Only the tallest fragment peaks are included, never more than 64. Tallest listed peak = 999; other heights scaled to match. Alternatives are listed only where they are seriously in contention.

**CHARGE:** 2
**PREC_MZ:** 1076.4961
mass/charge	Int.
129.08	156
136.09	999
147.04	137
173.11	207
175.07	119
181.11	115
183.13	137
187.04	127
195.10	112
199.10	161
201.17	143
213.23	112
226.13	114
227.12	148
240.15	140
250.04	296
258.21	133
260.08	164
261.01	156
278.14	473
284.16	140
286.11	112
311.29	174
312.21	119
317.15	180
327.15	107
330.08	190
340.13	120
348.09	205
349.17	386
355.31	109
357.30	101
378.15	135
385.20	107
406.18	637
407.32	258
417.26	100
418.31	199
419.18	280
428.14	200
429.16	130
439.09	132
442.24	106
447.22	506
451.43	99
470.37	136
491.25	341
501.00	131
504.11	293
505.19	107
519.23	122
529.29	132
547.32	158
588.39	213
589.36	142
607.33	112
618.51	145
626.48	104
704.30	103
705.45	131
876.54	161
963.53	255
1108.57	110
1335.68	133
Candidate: [-17.0265]-QS[+79.9663]PAGISLGSDISGNSAETGLK - 0.99
PTMs: cyclisation to pyroglutamate on the N-terminus and phosphorylation on S2
Calculated monoisotopic mass: 2150.9733 Da
Explained intensity: 43%
Source protein: AP-4 complex subunit epsilon-1 (Ap4e1, Q80V94)
Location: 674-695
Species: Mus musculus
Observed mass: 2150.978 Da
Assignments: y1-H2O = 129.08, y1 = 147.04, b2-H3PO4 = 181.11, y2 = 260.08, b3-H3PO4 = 278.14, y3 = 317.15, a3 = 348.09, b4-H3PO4 = 349.17, b5-H3PO4 = 406.18, y4 = 418.31, a4 = 419.18, b4 = 447.22, b5 = 504.11, b5 13C = 505.19, b6-H3PO4 = 519.23, y5-H2O = 529.29, y5 = 547.32, y6 = 618.51, b7 = 704.30, y7 = 705.45, y9 = 876.54, y10 = 963.53, y14 = 1335.68

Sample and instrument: The biological material was derived from Mus musculus. Spectra from Orbitrap Fusion Lumos. Fragment m/z values are accurate only to about 0.5.